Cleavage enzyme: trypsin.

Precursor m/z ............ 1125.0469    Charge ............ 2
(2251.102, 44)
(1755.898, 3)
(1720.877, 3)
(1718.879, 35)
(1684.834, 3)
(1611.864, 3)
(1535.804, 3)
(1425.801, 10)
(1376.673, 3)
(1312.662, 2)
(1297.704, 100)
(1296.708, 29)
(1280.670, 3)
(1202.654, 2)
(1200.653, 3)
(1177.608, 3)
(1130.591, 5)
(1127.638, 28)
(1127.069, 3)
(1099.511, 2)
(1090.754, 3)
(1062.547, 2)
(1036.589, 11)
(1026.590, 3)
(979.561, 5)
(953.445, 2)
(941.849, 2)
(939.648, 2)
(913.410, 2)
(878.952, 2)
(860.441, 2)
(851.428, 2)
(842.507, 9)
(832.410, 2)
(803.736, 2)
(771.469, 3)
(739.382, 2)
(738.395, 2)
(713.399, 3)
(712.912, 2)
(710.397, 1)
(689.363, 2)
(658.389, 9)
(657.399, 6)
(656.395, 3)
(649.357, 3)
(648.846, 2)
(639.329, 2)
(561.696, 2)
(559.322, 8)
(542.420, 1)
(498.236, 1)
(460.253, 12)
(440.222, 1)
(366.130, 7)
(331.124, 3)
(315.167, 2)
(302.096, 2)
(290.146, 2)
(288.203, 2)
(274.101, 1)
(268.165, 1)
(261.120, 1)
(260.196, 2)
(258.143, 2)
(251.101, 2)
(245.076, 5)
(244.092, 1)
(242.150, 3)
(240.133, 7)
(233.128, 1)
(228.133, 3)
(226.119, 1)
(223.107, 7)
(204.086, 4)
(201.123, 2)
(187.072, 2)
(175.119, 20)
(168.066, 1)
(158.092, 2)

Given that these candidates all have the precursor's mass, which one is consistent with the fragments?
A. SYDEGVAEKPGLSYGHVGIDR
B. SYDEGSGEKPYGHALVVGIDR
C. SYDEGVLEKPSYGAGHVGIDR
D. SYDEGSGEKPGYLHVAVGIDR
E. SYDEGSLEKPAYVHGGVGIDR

Option B: SYDEGSGEKPYGHALVVGIDR. The counts of b and y ions that match are 6 for A, 14 for B, 6 for C, 10 for D and 6 for E.

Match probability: 0.99
Marked peaks: 1296.708 y12; 175.119 y1; 460.253 y4; 1036.589 y10; 658.389 y6; 842.507 y8; 559.322 y5; 223.107 a2; 366.130 b3; 979.561 y9; 771.469 y7; 331.124 EGSG internal; 1535.804 y14-H2O; 251.101 b2; 712.912 y13 2+; 302.096 DEG internal; 648.846 y12 2+; 290.146 y2; 158.092 y1-NH3; 315.167 GEK internal; 639.329 PYGHAL internal; 274.101 EGS internal